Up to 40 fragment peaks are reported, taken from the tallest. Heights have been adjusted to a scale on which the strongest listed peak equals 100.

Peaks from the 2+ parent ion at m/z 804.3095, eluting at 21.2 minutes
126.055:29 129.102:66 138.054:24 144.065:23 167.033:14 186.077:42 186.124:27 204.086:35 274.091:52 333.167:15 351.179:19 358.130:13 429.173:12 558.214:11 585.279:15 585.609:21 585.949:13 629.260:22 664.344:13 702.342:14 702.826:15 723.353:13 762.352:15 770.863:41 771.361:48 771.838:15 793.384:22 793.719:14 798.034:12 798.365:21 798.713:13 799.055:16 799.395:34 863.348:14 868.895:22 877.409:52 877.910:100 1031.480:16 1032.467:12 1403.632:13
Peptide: NDQEEESFAEGHSE [0.90]
PTMs: none | Elemental formula: C64H90N18O31 | Calculated mass: 1606.6019 Da | Precursor error: +1.6 ppm | Bonds covered: 5 of 13 | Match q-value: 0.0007 | Source protein: Caveolae-associated protein 2 (CAVIN2, O95810) | Position in protein: 326-339 | Observed mass: 1606.604 Da | Residues the ladder does not order: N1-Q3, S7-F8, G11-E14
Assignments:
b3: 358.130
y4: 429.173
y5: 558.214
y6: 629.260
y8: 863.348

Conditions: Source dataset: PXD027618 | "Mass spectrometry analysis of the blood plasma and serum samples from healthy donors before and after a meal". The sample was sourced from Homo sapiens. Conditions of this sample: material: blood serum; clinical group: healthy; extract: endogenous peptides (below 10 kDa ultrafiltrate, C18 desalted). No protease step here; the peptides were measured undigested. The spectra were recorded on Q Exactive HF.